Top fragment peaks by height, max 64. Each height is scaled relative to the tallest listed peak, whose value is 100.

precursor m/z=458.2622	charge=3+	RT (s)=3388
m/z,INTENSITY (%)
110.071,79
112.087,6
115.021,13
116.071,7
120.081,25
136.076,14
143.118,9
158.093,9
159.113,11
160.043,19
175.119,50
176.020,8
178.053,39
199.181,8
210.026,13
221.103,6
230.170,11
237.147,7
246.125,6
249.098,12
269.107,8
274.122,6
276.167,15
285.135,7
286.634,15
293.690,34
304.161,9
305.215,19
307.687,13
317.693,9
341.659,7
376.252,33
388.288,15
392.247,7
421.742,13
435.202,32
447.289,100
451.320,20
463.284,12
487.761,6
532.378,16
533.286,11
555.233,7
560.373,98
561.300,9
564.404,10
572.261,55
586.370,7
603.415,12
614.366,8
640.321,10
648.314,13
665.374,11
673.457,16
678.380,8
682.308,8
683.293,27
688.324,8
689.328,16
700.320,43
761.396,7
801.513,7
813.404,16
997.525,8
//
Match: (+304.21)-AALIQHMER
Estimated confidence: 0.99
Alternatives: none in contention
Modifications: a TMTpro tag on the N-terminus
Elemental formula: C53[13C]7H102N16[15N]2O16S
Mass error: +2.2 ppm
Intensity explained: 57%
Backbone bonds with an ion: 8 of 8
Neutral mass: 1371.765 Da
Fragment annotation: imm. H at 110.071 | imm. R-NH3 at 112.087 | y1-NH3 at 158.093 | y1 at 175.119 | internal HM at 269.107 | y4^2 at 286.634 | y2 at 304.161 | tag ion at 305.215 | y5-H2O^2 at 341.659 | b1 at 376.252 | y3 at 435.202 | b2 at 447.289 | a3 at 532.378 | y4-NH3 at 555.233 | b3 at 560.373 | y4 at 572.261 | b4 at 673.457 | y5-H2O at 682.308 | y5-NH3 at 683.293 | y5 at 700.320 | b5 at 801.513 | y6 at 813.404 | y8 at 997.525

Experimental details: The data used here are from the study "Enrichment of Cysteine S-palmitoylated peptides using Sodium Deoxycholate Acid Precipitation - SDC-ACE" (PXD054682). The study covers Acyrthosiphon pisum and Mus musculus. Cleavage enzyme: trypsin. Peptide fragmentation: HCD.